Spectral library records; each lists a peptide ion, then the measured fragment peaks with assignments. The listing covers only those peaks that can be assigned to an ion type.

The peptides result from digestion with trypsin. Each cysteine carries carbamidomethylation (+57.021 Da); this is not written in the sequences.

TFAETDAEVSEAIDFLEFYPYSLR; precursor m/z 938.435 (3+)
m/z 635.358: 1000 (y5)
m/z 1074.524: 995 (y8)
m/z 945.483: 710 (y7)
m/z 348.160: 705 (internal FAE)
m/z 798.425: 664 (y6)
m/z 618.338: 607 (y5-NH3)
m/z 718.292: 573 (b7-H2O)
m/z 136.089: 472 (y2-NH3++)
m/z 320.169: 425 (b3)
m/z 1449.686: 341 (y11)
m/z 1056.475: 340 (y8-H2O)
m/z 1187.628: 340 (y9)
m/z 736.312: 327 (b7)
m/z 375.246: 293 (y3)
m/z 302.162: 282 (b3-H2O)
m/z 358.221: 280 (y3-NH3)
m/z 449.216: 280 (b4)
m/z 538.302: 280 (y4)
m/z 865.357: 280 (b8)
m/z 431.200: 247 (b4-H2O)
m/z 261.130: 246 (y4-NH3++)
P(correct): 99%